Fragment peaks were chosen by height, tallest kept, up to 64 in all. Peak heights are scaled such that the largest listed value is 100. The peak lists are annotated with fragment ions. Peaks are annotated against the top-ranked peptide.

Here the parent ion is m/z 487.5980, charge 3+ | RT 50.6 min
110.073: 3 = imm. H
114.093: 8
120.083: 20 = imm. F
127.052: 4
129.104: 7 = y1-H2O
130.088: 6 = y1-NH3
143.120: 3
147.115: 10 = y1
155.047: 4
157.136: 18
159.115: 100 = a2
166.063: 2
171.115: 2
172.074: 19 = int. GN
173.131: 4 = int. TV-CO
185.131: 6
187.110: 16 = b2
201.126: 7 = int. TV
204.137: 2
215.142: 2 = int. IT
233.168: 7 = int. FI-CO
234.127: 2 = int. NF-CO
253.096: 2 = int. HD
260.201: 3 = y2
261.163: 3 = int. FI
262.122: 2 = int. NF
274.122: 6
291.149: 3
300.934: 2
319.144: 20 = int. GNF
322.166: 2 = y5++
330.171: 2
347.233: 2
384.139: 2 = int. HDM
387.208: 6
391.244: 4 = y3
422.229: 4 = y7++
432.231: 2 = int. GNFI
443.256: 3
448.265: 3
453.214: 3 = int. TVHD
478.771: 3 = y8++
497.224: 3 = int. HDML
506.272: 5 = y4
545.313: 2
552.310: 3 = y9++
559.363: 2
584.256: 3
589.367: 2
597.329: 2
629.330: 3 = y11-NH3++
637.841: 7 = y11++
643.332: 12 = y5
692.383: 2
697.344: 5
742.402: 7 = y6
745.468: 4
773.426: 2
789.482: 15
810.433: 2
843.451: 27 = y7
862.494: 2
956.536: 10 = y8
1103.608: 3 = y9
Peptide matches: {"SVGNFITVHDMLK": "confident"}
Modified residues: none
Elemental formula: C65H105N17O19S
Monoisotopic mass: 1459.7493 Da
Backbone bonds with an ion: 10 of 12
Source protein: Cysteine--tRNA ligase (cysS, A0A1D2LV38)
Neutral mass: 1459.772 Da
Order taken from the database: S1-V2, G3-N4

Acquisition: Conditions of this sample: material: bacterial cells; medium: meat simulation medium; time: exponential growth phase. The protease here was trypsin. The mass spectrometer used was Q Exactive HF-X, with HCD as the fragmentation method.